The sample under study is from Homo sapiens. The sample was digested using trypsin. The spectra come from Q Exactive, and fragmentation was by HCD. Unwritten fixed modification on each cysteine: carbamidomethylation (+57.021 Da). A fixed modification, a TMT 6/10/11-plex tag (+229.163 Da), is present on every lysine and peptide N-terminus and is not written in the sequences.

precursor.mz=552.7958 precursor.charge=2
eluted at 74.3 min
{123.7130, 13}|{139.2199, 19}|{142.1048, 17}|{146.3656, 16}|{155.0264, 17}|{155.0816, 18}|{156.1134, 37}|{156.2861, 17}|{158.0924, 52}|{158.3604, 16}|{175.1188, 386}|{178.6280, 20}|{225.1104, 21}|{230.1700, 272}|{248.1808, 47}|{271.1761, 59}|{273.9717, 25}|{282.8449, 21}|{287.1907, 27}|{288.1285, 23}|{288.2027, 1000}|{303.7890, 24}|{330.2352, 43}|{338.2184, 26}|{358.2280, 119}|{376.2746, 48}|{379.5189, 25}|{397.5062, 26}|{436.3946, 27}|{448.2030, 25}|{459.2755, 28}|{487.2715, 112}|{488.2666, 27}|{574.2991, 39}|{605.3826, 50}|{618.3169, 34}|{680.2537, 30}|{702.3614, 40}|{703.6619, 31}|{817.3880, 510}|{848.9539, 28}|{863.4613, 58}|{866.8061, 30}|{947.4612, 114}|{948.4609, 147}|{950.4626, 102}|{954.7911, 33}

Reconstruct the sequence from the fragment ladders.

The precursor is at m/z 552.7958, its charge is 2+, and its neutral mass is 1103.577 Da.

y series | from C-terminus | start H2O + H+ (19.018):
y1 175.1188: +156.1010 = R
y2 288.2027: +113.0839 = L/I
y? 618.3169: +330.1142 = a stretch that the mass alone does not identify
Subtracting the last y ion from MH+: 486.27 = a gap (could be A + W, or E + Q, after taking off the terminal +229.16, in either order)

b-ion ladder, read starting at the N-terminus, from a single proton (1.007):
b1 358.2280: +357.2207 = Q with the terminal +229.16
b2 487.2715: +129.0435 = E
b3 574.2991: +87.0276 = S
b4 702.3614: +128.0623 = Q
b5 817.3880: +115.0266 = D
MH+ minus water minus the last b ion: 269.19 = a gap (could be L/I + R, in either order)

QESQDLR matches; calculated mass 1103.577 Da. These steps cannot tell L from I.

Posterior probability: 95%
What each peak is: 175.1188 [y1]; 288.2027 [y2]; 618.3169 [y5]; 358.2280 [b1]; 487.2715 [b2]; 574.2991 [b3]; 702.3614 [b4]; 817.3880 [b5]; 158.0924 [y1-NH3]; 271.1761 [y2-NH3]; 330.2352 [a1]; 459.2755 [a2]; 230.1700 [intact tag]